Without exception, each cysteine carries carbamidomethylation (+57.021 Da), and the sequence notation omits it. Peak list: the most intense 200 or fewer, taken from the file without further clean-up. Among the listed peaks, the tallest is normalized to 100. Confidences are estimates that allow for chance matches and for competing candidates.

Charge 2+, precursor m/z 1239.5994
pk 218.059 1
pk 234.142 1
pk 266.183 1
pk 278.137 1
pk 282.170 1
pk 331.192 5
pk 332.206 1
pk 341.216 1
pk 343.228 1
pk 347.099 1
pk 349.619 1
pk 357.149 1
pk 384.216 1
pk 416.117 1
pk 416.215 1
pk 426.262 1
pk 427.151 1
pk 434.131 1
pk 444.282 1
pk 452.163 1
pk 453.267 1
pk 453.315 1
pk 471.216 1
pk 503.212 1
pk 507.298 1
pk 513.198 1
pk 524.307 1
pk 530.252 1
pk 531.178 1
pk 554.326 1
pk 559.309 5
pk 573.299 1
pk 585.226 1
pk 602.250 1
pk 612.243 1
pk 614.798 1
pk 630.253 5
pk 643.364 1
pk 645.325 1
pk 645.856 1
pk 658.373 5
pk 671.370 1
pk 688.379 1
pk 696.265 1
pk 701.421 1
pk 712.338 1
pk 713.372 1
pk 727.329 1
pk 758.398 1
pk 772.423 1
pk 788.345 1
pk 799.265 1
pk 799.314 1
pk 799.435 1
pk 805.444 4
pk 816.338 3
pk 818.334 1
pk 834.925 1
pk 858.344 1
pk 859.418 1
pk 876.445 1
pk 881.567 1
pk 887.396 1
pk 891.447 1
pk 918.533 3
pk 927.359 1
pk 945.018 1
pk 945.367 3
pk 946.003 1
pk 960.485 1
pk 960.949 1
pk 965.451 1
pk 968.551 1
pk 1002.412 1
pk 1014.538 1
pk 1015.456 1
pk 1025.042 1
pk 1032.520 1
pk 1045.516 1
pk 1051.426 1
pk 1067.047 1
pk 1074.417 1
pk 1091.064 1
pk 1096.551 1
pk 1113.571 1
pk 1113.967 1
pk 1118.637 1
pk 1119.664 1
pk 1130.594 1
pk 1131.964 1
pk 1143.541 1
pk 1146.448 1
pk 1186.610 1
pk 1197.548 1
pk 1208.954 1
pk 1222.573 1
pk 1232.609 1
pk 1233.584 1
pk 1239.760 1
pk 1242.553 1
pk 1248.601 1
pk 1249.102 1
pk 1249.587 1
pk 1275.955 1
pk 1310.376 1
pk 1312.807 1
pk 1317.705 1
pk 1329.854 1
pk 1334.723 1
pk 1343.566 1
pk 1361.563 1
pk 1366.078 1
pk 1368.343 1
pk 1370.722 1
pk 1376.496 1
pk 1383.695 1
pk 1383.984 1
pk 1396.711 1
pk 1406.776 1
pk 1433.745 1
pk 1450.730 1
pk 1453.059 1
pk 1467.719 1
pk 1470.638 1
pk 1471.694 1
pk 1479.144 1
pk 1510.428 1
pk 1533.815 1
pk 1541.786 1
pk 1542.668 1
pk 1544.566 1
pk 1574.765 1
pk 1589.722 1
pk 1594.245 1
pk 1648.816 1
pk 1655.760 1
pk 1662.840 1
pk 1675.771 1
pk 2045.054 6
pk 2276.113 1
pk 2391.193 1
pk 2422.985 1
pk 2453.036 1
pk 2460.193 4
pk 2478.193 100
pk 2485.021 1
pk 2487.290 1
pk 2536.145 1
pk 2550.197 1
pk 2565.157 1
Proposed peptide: CGESPVWEEASQSLLFVDIPSK
Est. probability: 0.99
Calculated monoisotopic mass: 2477.1784 Da; Precursor mass error: +2.3 ppm; Cleavages seen: 16 of 21; From protein: Regucalcin (Rgn, Q64374); Position in protein: 16-37; Residues whose order the peaks leave open: C1-G2, A10-Q12, S13-L14, S21-K22
Peak assignments:
b2+: 218.059
y2+: 234.142
y3+: 331.192
b3+: 347.099
b4-H2O+: 416.117
SQSL internal: 416.215
y4-H2O+: 426.262
b4+: 434.131
y4+: 444.282
b5+: 531.178
y5+: 559.309
b6-H2O+: 612.243
b6+: 630.253
y6+: 658.373
y14-H2O++: 758.398
y7+: 805.444
b7+: 816.338
y8+: 918.533
b8-H2O+: 927.359
b8+: 945.367
b9+: 1074.417
y10+: 1118.637
y14+: 1533.815
b14-H2O+: 1542.668
b15-H2O+: 1655.760
y15+: 1662.840
y18+: 2045.054
p+: 2478.193

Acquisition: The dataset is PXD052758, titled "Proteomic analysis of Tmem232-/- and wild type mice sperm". Sample species: Mus musculus. Experimental condition: material: sperm from caudal epididymis; time: 8 weeks old; multiplexed genotypes: Tmem232 knockout and wild type. The digest was prepared with trypsin. The mass spectrometer was timsTOF Pro. Fragments with a clear isotope pattern were recalculated as singly charged ions.